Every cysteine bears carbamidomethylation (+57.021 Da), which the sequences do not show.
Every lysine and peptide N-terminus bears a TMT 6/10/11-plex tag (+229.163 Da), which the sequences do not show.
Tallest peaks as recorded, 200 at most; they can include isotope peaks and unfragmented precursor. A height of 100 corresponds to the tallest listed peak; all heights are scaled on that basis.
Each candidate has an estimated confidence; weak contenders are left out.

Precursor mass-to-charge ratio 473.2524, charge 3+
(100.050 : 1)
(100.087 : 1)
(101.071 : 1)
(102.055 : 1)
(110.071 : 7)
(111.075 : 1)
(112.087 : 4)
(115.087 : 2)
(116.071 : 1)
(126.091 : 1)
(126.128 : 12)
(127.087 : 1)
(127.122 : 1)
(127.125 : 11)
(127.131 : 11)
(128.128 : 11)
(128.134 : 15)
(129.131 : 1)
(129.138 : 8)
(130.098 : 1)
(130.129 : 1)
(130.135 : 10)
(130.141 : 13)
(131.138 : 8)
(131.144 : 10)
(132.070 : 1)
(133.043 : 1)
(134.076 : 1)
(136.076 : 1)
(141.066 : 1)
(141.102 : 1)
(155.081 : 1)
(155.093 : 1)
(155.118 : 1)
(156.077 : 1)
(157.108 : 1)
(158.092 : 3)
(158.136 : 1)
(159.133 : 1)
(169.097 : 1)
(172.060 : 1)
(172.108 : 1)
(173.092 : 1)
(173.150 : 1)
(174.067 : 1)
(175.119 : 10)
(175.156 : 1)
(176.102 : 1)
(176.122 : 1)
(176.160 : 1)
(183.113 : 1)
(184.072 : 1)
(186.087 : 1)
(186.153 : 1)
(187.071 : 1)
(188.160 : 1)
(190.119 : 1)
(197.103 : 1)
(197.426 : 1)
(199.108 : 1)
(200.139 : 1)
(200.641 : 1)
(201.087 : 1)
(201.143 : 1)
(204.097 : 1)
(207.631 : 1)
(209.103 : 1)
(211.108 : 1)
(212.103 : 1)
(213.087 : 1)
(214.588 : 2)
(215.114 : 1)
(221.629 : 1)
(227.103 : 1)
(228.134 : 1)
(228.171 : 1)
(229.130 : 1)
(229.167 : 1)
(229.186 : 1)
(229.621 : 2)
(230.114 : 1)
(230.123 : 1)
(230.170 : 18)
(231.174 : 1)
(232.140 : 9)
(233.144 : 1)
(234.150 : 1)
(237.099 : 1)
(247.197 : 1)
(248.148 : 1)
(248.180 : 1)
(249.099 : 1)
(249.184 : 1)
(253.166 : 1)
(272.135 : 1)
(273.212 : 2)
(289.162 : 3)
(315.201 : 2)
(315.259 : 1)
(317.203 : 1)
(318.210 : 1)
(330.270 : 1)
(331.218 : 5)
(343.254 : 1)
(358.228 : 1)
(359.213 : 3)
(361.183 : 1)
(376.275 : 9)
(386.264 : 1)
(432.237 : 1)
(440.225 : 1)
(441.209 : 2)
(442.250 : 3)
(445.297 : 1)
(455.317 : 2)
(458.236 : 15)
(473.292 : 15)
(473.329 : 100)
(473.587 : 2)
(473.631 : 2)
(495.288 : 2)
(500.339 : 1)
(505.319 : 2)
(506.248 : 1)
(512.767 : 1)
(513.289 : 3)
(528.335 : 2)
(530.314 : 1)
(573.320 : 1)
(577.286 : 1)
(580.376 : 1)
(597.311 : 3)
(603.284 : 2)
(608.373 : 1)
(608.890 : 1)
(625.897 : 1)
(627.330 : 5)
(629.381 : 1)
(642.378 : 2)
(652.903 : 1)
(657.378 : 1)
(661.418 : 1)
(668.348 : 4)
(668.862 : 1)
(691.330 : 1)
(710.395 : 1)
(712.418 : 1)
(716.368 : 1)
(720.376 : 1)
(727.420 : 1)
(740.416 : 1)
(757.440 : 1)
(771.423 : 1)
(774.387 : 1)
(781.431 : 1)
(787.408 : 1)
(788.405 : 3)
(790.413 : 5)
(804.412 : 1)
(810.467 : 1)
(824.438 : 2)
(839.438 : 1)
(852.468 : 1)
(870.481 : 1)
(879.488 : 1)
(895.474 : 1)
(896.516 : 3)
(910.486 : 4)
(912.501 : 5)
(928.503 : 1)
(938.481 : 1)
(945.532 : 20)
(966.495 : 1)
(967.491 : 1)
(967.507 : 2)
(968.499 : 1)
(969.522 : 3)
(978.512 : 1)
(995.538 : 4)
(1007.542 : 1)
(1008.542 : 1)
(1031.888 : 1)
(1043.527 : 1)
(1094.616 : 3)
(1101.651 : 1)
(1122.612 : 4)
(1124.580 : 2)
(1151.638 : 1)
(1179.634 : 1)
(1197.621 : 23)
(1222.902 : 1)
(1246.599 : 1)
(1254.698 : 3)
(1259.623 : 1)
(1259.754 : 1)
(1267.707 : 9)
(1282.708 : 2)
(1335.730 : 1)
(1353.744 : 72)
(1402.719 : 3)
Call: EM[Oxidation]ANLRPEGR (0.99)
Chemical formula: C55[13C]4H101N18[15N]O19S
Theoretical neutral mass: 1416.7346 Da
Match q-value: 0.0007
Source protein: Rab3 GTPase-activating protein catalytic subunit (RAB3GAP1, Q15042)
Species: Homo sapiens
Order taken from the database: none
Assignments: 102.055 = imm E, 112.087 = imm R-17, 126.128 = reporter ion, 127.122 = reporter ion, 127.125 = reporter ion, 127.131 = reporter ion, 128.128 = reporter ion, 128.134 = reporter ion, 129.131 = reporter ion, 129.138 = reporter ion, 130.129 = reporter ion, 130.135 = reporter ion, 130.141 = reporter ion, 131.138 = reporter ion, 131.144 = reporter ion, 157.108 = y(1)-18, 158.092 = y(1)-17, 175.119 = y(1), 176.122 = y(1) M+1, 215.114 = y(2)-17, 229.621 = y(4)^2, 230.123 = y(4)^2 M+1, 230.170 = whole tag, 231.174 = whole tag M+1, 232.140 = y(2), 233.144 = y(2) M+1, 331.218 = a(1), 359.213 = b(1), 361.183 = y(3), 440.225 = y(4)-18, 441.209 = y(4)-17, 442.250 = b(2)-64, 458.236 = y(4), 506.248 = b(2), 513.289 = b(3)-64, 577.286 = b(3), 597.311 = y(5)-17, 627.330 = b(4)-64, 691.330 = b(4), 710.395 = y(6)-17, 727.420 = y(6), 740.416 = b(5)-64, 804.412 = b(5), 824.438 = y(7)-17, 895.474 = y(8)-17, 896.516 = b(6)-64, 912.501 = y(8), 995.538 = y(9)-64, 1122.612 = b(8)-64, 1179.634 = b(9)-64

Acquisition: Sample source (organism): Homo sapiens. The sample: material: esophageal biopsy; multiplexed: Barrett's esophagus, paired adjacent normal and non-Barrett's control biopsies. The protein sample was treated with trypsin for digestion. Instrument of acquisition: Q Exactive HF-X. Where isotope peaks gave a fragment's charge, it was converted to its singly charged m/z.